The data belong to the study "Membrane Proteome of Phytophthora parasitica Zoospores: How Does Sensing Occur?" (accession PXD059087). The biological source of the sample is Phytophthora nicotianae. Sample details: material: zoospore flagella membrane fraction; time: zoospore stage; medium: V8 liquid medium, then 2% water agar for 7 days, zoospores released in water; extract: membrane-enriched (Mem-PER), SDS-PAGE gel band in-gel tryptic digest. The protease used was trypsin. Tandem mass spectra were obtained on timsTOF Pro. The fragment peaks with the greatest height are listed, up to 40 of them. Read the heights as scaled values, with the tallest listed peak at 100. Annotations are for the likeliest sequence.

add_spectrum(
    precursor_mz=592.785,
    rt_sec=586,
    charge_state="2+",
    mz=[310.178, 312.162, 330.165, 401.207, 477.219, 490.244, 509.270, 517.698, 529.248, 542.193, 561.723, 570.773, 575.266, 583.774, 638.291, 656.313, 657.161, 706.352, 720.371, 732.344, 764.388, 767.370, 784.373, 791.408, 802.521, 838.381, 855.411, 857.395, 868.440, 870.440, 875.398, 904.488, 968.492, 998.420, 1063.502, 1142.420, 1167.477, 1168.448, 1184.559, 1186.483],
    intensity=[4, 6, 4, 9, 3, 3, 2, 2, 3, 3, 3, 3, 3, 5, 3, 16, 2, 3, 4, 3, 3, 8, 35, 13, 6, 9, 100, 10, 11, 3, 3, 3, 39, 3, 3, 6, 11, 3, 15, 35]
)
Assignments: 310.18: y2; 312.16: b3-H2O; 330.17: b3; 401.21: b4; 509.27: y4; 583.77: parent-H2O^2; 656.31: y5; 720.37: y6-CH4SO; 784.37: y6; 791.41: y7-CH4SO; 838.38: y7-NH3; 855.41: y7; 857.40: b8-H2O; 875.40: b8; 904.49: y8-CH4SO; 968.49: y8
Sequence: DTIAQM[Oxidation]QAYK
Reliability: 0.99
Mods: oxidation on M6
Formula: C50H81N13O18S
Calculated mass: 1183.5543 Da
Order not fixed by the main ion series: D1-T2, Q7-A8, Y9-K10